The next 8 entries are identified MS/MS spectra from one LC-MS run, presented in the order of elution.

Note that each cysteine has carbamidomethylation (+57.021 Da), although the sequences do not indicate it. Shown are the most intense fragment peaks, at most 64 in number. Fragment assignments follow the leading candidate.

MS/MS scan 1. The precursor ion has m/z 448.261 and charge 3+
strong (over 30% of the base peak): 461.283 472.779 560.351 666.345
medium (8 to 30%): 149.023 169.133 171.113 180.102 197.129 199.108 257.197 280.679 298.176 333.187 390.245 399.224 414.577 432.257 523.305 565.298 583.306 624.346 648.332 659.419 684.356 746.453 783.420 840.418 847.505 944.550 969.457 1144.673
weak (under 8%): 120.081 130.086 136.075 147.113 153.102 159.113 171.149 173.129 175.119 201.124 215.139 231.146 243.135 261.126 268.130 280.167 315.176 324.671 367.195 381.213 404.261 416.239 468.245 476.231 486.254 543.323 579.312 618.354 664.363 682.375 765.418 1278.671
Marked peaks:
560.351: y5
461.283: y4
472.779: y9 2+
666.345: b7-H2O
171.113: a2
523.305: y10 2+
746.453: y7
944.550: y9
280.679: y5 2+
169.133: int PV-CO
199.108: b2
390.245: y3
298.176: b3
659.419: y6
399.224: b4
197.129: int PV
414.577: y12 3+
684.356: b7
1144.673: y11
847.505: y8
783.420: b8
583.306: int PVTPTS
765.418: b8-H2O
579.312: b6-H2O
381.213: b4-H2O
280.167: b3-H2O
201.124: int VT
147.113: y1
173.129: int VT-CO
231.146: y4 2+
543.323: y5-NH3
130.086: y1-NH3
315.176: int ASR
Interpretation: TPVTPTSVVASRK
Chance of being right: 0.98
Intensity explained: 72%
Cleavages seen: 11 of 12

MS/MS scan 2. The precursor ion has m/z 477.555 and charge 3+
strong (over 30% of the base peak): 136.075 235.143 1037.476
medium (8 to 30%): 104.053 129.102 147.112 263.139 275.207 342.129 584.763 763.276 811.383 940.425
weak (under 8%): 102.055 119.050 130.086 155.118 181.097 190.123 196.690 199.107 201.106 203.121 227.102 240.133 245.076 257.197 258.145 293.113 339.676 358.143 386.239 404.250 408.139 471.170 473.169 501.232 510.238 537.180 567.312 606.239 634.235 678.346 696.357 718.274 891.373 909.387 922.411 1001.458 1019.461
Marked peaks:
1037.476: y8
136.075: Imm-Y
235.143: a2
263.139: b2
811.383: y6
940.425: y7
129.102: y1-H2O
104.053: Imm-M
584.763: y9 2+
275.207: y2
147.112: y1
342.129: int PED
763.276: int PEDEYE
227.102: int PE
199.107: int PE-CO
696.357: y5
567.312: y4
130.086: y1-NH3
922.411: y7-H2O
102.055: Imm-E
471.170: int PEDE
634.235: int PEDEY
240.133: int EK-H2O
510.238: y8-H2O 2+
339.676: y5-H2O 2+
358.143: int MPE
386.239: y3-H2O
404.250: y3
408.139: int DEY
678.346: y5-H2O
257.197: y2-H2O
473.169: int MPED
293.113: int EY
1019.461: y8-H2O
245.076: int ED
258.145: int EK
537.180: int EDEY
Interpretation: YVMPEDEYEKK
Chance of being right: 0.99
Intensity explained: 92%
Cleavages seen: 9 of 10

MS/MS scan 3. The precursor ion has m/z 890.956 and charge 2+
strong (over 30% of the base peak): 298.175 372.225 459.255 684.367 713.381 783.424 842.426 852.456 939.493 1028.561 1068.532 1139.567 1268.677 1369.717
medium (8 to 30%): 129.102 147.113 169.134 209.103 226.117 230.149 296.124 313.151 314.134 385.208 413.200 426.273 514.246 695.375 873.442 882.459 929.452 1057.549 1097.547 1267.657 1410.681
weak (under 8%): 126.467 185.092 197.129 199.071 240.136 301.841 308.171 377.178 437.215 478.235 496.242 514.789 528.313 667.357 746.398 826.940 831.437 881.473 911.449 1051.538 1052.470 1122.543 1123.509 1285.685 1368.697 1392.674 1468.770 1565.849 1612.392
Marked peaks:
684.367: y6
1139.567: y11
372.225: y3
852.456: y8
939.493: y9
1068.532: y10
713.381: b7
842.426: b8
459.255: y4
298.175: int PVT
314.134: b3
129.102: y1-H2O
230.149: int TK
413.200: b4
514.246: b5
695.375: b7-H2O
226.117: int PQ
296.124: b3-H2O
426.273: int PVTK
1097.547: b11
1267.657: y12
313.151: int PQS
169.134: int PV-CO
385.208: a4
147.113: y1
929.452: b9
1368.697: y13
1392.674: b14-NH3
197.129: int PV
1122.543: y11-NH3
496.242: b5-H2O
911.449: b9-H2O
185.092: int SP
199.071: b2-H2O
Interpretation: (+42.01)-SSPVTKAESPAPQSPQK
Chance of being right: 0.99
Intensity explained: 73%
Cleavages seen: 11 of 16

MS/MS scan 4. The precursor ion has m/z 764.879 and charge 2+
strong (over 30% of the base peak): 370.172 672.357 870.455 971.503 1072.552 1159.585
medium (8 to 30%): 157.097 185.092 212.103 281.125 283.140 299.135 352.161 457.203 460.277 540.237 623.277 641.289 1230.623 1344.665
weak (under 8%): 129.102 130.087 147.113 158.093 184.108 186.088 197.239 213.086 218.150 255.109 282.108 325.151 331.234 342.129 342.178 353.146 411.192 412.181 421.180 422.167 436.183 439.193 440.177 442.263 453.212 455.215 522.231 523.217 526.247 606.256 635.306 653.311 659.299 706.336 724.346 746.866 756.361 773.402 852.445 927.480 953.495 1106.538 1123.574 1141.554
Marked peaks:
870.455: y8
1159.585: y11
672.357: y6
1072.552: y10
971.503: y9
370.172: b4
1230.623: y12
185.092: b2
299.135: b3
157.097: a2
1344.665: y13
540.237: b6-H2O
457.203: b5
283.140: int PNA
212.103: int PN
460.277: y4
352.161: b4-H2O
641.289: b7-H2O
281.125: b3-H2O
218.150: y2
852.445: y8-H2O
342.178: a4
147.113: y1
439.193: b5-H2O
342.129: int PDE
282.108: b3-NH3
653.311: int PTPDEL
129.102: y1-H2O
455.215: int PDEL
773.402: y7
526.247: int PDELA
353.146: b4-NH3
186.088: int NA
184.108: int PN-CO
331.234: y3
440.177: b5-NH3
158.093: int NA-CO
130.087: y1-NH3
953.495: y9-H2O
442.263: y4-H2O
659.299: b7
213.086: int PD
Interpretation: SPNASTTPTPDELAK
Chance of being right: 0.99
Intensity explained: 89%
Cleavages seen: 12 of 14

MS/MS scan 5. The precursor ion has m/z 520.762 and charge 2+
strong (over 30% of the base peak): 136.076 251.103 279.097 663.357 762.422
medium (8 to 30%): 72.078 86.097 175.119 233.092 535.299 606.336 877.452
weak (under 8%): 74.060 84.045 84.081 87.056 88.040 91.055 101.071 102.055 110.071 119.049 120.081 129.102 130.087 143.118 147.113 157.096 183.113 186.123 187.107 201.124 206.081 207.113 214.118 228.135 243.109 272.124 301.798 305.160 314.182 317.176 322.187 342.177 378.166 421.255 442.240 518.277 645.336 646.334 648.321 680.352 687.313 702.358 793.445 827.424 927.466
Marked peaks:
663.357: y6
136.076: Imm-Y
762.422: y7
279.097: b2
251.103: a2
877.452: y8
606.336: y5
535.299: y4
175.119: y1
129.102: int VG-CO
322.187: y2
120.081: Imm-F
646.334: y6-NH3
157.096: int VG
421.255: y3
305.160: y2-NH3
342.177: int VGAN
186.123: int NV-CO
243.109: int GAN
87.056: Imm-N
272.124: int DVG
378.166: b3
518.277: y4-NH3
228.135: int VGA
88.040: Imm-D
214.118: int NV
Interpretation: YDVGANVFR
Chance of being right: 0.99
Intensity explained: 80%
Cleavages seen: 8 of 8

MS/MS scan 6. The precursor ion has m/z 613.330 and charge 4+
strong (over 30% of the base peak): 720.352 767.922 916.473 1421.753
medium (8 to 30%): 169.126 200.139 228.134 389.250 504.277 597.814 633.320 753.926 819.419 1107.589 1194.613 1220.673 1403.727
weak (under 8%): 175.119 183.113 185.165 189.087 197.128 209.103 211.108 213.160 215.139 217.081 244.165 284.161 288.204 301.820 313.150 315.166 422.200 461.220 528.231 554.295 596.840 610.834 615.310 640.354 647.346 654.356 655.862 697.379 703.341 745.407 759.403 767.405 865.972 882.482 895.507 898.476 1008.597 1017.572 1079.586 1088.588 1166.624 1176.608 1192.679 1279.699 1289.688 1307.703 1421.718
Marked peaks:
916.473: y8
720.352: y6
1421.753: b13
767.922: b14 2+
819.419: y7
228.134: b2
200.139: a2
504.277: y4
1403.727: b13-H2O
389.250: y3
633.320: y5
175.119: y1
197.128: int PV
315.166: b3
647.346: b12 2+
211.108: b2-NH3
284.161: int PVS
288.204: y2
759.403: b21 3+
189.087: int SE-CO
217.081: int SE
615.310: y5-H2O
215.139: int TL
528.231: int PVSED
313.150: int PSQ
Interpretation: NLSPDKNALRPSQIPVSEDTLR
Chance of being right: 0.99
Intensity explained: 72%
Cleavages seen: 12 of 21

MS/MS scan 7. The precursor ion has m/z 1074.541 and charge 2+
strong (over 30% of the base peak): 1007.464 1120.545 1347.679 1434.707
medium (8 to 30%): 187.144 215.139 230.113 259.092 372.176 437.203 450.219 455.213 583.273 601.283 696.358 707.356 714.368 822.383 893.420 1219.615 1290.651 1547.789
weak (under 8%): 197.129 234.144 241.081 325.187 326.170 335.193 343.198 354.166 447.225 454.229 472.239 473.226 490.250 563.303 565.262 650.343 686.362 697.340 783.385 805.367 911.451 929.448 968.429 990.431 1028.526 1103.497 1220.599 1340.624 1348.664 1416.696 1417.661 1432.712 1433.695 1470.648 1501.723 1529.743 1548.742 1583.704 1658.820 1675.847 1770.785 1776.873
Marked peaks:
1434.707: y15
1120.545: y11
1347.679: y14
1007.464: y10
1547.789: y16
1219.615: y12
707.356: y7
822.383: y8
455.213: b4-H2O
893.420: y9
583.273: b5-H2O
1290.651: y13
259.092: b2
372.176: b3
696.358: b6-H2O
230.113: int TQ
450.219: y4
215.139: int LT
601.283: b5
187.144: int LT-CO
714.368: b6
354.166: b3-H2O
343.198: int LTQ
1416.696: y15-H2O
473.226: b4
563.303: y5
1675.847: y17
335.193: y3
472.239: int ELTQ
325.187: int LTQ-H2O
929.448: b9
911.451: b9-H2O
1658.820: y17-NH3
783.385: b7-H2O
1028.526: b10
241.081: b2-H2O
197.129: int LT-H2O
990.431: y10-NH3
234.144: y2
697.340: b6-NH3
Interpretation: EELTQISGAVINADGSIDTSK
Chance of being right: 0.99
Intensity explained: 84%
Cleavages seen: 17 of 20

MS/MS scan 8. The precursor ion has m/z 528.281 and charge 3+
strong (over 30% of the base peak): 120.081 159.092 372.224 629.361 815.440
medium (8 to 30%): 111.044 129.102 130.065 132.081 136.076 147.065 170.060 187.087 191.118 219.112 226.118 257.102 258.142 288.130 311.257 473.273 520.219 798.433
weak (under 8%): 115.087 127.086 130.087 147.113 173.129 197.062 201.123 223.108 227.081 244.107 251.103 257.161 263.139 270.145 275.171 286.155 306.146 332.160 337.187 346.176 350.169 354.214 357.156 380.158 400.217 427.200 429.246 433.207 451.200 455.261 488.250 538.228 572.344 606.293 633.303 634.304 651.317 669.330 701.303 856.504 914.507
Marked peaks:
159.092: Imm-W
372.224: y3
629.361: y6
815.440: y7
120.081: Imm-F
226.118: int PQ
136.076: Imm-Y
473.273: y4
191.118: a2
219.112: b2
129.102: y1-H2O
258.142: y2-NH3
288.130: b3-H2O
572.344: y5
147.113: y1
306.146: b3
173.129: int SL-CO
251.103: int SY
455.261: y4-H2O
201.123: int SL
275.171: y2
488.250: b5-H2O
354.214: y3-H2O
223.108: int SY-CO
651.317: b6-H2O
332.160: int SYV-H2O
257.161: y2-H2O
350.169: int SYV
914.507: y8
286.155: int VW
669.330: b6
130.087: y1-NH3
263.139: int YV
244.107: int WG
Interpretation: FASLSYVWGVTPQK
Chance of being right: 0.99
Intensity explained: 73%
Cleavages seen: 10 of 13

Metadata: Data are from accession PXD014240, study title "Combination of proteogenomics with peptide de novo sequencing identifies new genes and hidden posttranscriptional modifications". The sample comes from Sordaria macrospora. Recorded for this sample: strain: R19027 (wild type); genotype: wild type; genome: PRJNA391581; material: mycelium; time: 7 days; medium: BMM liquid medium; method: trypsin digestion, pH 8. The peptides result from digestion with trypsin.